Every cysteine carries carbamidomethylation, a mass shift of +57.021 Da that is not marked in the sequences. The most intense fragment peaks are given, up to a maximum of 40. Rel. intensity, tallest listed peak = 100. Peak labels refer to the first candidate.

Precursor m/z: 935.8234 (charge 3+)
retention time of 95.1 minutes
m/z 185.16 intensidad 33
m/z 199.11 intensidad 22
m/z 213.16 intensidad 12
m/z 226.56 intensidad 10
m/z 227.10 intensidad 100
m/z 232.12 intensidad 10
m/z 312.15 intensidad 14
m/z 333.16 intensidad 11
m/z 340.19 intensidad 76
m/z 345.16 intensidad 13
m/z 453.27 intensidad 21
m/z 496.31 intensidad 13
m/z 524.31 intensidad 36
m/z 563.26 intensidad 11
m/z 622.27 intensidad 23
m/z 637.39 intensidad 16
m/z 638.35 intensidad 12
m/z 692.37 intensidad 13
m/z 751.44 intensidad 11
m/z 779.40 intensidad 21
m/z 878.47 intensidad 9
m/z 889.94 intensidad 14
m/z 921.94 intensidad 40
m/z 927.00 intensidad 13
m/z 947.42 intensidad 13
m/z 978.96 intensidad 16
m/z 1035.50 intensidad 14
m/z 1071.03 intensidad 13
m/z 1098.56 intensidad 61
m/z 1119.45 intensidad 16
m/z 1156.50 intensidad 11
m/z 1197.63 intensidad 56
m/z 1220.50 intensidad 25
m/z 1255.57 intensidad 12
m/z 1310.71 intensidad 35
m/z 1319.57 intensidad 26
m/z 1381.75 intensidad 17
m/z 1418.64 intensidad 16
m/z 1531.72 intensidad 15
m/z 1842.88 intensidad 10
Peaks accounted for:
ion	m/z
int. IPE	340.19
y17(2+)	921.94
int. PEILA	524.31
a2	185.16
y12	1319.57
y11	1220.50
y5	622.27
int. IPEI	453.27
y10	1119.45
int. PEILAL	637.39
y13	1418.64
y18(2+)	978.96
y14	1531.72
y19(2+)	1035.50
int. PDV	312.15
y17-CH4SO(2+)	889.94
y20(2+)	1071.03
b2	213.16
y12-CH4SO	1255.57
y11-CH4SO	1156.50
y17	1842.88
Candidate sequences:
- VIPEILALNPDVLVVTGDHSTPCAM(ox)K - weak
- VLPEILALNPDVLVVTGDHSTPCAM(ox)K - weak
The sequence fits with Ile and with Leu.

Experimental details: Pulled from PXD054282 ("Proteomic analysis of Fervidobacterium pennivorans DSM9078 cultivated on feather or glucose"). The sample was prepared from Fervidobacterium pennivorans DSM 9078. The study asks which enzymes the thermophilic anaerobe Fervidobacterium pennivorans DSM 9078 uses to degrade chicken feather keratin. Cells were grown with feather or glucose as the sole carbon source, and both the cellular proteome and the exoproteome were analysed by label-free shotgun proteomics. The sample: strain: DSM 9078; genome: CP003260. Protein digestion was performed with trypsin. Tandem mass spectra were obtained on Orbitrap Exploris 480.